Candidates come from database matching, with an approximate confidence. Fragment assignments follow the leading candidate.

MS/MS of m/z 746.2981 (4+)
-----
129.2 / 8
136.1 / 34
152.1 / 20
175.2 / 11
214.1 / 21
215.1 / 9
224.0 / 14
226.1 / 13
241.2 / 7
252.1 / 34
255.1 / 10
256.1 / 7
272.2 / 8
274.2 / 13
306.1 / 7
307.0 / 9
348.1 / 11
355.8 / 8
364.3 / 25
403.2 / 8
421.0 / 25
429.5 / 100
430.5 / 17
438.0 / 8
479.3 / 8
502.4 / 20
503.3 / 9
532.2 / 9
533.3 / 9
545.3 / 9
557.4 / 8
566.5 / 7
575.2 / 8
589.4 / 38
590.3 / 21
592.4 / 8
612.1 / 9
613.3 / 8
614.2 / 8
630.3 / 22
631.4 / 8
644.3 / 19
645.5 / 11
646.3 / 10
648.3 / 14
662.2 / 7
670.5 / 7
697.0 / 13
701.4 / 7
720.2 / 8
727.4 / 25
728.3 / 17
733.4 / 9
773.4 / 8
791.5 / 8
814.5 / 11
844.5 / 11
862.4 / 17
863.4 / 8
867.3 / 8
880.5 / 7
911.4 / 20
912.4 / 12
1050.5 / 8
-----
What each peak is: no ion series assigned
First choice: no peptide assigned

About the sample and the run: The sample under study is from Mus musculus. Instrument | Orbitrap Fusion Lumos. Fragment masses are of low resolution, good to about 0.5 m/z.